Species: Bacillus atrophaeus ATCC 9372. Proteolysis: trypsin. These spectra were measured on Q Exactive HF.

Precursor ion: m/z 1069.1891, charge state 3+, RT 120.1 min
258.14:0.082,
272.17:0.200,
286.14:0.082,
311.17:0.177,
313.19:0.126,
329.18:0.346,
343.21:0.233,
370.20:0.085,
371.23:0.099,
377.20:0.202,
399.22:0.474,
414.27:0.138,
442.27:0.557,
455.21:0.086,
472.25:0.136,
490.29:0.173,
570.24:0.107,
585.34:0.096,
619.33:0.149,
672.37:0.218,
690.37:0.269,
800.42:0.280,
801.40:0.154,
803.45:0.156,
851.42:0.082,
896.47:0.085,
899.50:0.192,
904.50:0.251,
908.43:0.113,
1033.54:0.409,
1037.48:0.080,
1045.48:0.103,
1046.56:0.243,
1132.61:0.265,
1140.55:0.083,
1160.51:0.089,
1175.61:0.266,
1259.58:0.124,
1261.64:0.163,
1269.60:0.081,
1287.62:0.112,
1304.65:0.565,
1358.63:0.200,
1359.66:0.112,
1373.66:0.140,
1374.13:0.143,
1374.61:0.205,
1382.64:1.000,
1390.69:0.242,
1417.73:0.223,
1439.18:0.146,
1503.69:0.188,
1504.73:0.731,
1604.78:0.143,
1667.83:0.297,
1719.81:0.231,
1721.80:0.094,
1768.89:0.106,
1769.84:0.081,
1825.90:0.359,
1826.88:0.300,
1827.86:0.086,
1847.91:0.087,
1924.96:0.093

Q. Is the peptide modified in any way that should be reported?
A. No, nothing to report.

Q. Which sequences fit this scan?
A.
- AKELPELDDEFAKDVDEEVETLAELTEK [secure]

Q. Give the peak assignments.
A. 377.20 y3; 490.29 y4; 619.33 y5; 690.37 y6; 803.45 y7; 904.50 y8; 1033.54 y9; 1132.61 y10; 1261.64 y11; 1390.69 y12; 1604.78 y14; 1719.81 y15; 1847.91 y16; 1269.60 y22²⁺; 1382.64 y24²⁺; 1439.18 y25²⁺; 1503.69 y26²⁺; 329.18 b3; 442.27 b4; 896.47 b8; 1140.55 b10; 1287.62 b11; 1358.63 b12; 908.43 b16²⁺; 1037.48 b18²⁺; 258.14 y2-H2O; 672.37 y6-H2O; 1373.66 y12-NH3; 851.42 y15-H2O²⁺; 1374.13 y24-NH3²⁺; 311.17 b3-H2O; 414.27 a4; 371.23 internal-KEL; 455.21 internal-PELD; 570.24 internal-PELDD

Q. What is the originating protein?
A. Trigger factor (tig, A0ABM5LZT8), residues 244 to 271.